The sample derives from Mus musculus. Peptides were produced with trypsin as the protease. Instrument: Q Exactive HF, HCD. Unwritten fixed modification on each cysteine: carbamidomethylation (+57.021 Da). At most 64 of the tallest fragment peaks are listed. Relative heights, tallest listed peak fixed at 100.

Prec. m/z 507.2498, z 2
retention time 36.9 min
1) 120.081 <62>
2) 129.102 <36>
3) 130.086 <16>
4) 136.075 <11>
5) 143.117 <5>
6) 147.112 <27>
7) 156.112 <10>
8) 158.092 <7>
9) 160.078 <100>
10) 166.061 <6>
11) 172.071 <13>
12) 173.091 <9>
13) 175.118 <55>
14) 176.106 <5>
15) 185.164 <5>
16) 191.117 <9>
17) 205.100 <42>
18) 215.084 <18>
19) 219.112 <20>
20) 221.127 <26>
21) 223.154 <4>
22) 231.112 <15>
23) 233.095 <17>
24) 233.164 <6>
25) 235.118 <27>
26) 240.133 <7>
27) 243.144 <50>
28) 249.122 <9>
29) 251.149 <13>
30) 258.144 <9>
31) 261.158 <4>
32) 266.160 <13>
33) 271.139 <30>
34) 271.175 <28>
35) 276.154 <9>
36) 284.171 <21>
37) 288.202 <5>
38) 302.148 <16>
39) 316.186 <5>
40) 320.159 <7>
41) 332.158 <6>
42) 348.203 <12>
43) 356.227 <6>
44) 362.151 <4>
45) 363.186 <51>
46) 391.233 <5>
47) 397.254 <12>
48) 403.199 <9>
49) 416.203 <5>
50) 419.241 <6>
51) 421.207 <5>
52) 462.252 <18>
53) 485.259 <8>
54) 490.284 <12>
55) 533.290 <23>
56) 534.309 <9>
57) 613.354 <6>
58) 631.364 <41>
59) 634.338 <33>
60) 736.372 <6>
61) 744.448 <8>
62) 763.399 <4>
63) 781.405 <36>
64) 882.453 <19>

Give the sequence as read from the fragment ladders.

The precursor ion (m/z 507.2498, charge 2+) has a neutral mass of 1012.485 Da.

The y series goes from the C-terminus, and its starting value is water plus a proton (19.018):
y1 147.112: +128.094 = K
y2 276.154: +129.042 = E
y3 363.186: +87.032 = S
y4 462.252: +99.066 = V
y5 533.290: +71.038 = A
y6 634.338: +101.048 = T
y7 781.405: +147.067 = F
y8 882.453: +101.048 = T
What is left from the last y ion to MH+: 131.04 = M

MTFTAVSEK, calculated mass 1012.490 Da, is the peptide that was matched.

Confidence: 99%
Annotated peaks: immonium F 120.081 | y1-H2O 129.102 | y1-NH3 130.086 | y1 147.112 | a2 205.100 | b2-H2O 215.084 | b2 233.095 | y2-H2O 258.144 | y2 276.154 | internal FTA-H2O 302.148 | internal FTA 320.159 | b3-H2O 362.151 | y3 363.186 | internal TFTA 421.207 | y4 462.252 | y5 533.290 | y6 634.338 | y7-H2O 763.399 | y7 781.405 | y8 882.453